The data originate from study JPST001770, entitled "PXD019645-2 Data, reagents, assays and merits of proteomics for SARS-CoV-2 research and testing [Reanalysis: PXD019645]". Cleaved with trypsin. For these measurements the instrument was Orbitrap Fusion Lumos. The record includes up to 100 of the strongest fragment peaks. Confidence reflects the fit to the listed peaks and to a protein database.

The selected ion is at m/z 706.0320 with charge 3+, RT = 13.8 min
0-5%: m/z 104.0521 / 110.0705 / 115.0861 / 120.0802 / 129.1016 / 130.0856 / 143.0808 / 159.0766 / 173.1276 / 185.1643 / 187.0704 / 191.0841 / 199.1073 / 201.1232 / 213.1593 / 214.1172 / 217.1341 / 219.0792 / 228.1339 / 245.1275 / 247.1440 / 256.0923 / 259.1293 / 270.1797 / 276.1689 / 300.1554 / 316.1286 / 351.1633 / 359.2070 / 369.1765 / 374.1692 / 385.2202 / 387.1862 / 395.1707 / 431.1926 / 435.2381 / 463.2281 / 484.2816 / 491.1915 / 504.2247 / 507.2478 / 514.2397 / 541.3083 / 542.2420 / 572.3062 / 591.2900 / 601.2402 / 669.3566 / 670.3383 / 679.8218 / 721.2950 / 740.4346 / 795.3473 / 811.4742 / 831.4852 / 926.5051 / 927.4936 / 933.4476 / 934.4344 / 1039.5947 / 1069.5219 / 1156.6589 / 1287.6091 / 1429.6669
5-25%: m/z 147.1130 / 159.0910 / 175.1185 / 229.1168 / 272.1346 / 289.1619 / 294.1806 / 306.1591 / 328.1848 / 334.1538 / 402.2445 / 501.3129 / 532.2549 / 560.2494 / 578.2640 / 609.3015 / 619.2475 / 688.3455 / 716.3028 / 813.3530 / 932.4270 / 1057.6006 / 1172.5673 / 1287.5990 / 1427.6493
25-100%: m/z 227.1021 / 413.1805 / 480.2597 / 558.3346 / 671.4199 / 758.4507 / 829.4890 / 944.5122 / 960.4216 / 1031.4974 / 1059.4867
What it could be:
#1 SMERDPPFVLDASLGVINR (confidence 0.99)
Modifications: none
Molecular formula: C92H150N26O29S
Monoisotopic mass: 2115.0783 Da
Mass error: -1.9 ppm
Matched intensity: 69%
Measured neutral mass: 2115.074 Da
Labelled peaks: 104.0521: immonium M | 120.0802: immonium F | 159.0766: int. AS | 173.1276: int. SL-28 | 175.1185: y1 | 185.1643: int. VL-28 | 187.0704: int. DA | 191.0841: a2 | 201.1232: int. SL | 213.1593: int. VL | 217.1341: int. PF-28 | 219.0792: b2 | 228.1339: int. IN | 229.1168: int. LD | 245.1275: int. PF | 247.1440: int. FV | 270.1797: int. LGV | 272.1346: y2-17 | 289.1619: y2 | 300.1554: int. LDA | 328.1848: int. VLD | 385.2202: y3-17 | 387.1862: int. LDAS | 402.2445: y3 | 484.2816: y4-17 | 501.3129: y4 | 504.2247: b4 | 541.3083: y5-17 | 558.3346: y5 | 572.3062: int. PFVLD | 601.2402: b5-18 | 619.2475: b5 | 669.3566: int. PPFVLD | 671.4199: y6 | 679.8218: b12^2+ | 716.3028: b6 | 740.4346: y7-18 | 758.4507: y7 | 795.3473: b7-18 | 811.4742: y8-18 | 813.3530: b7 | 829.4890: y8 | 926.5051: y9-18 | 927.4936: y9-17 | 932.4270: a8 | 944.5122: y9 | 960.4216: b8 | 1031.4974: a9 | 1039.5947: y10-18 | 1057.6006: y10 | 1059.4867: b9 | 1156.6589: y11 | 1172.5673: b10 | 1287.5990: b11 | 1427.6493: b13-18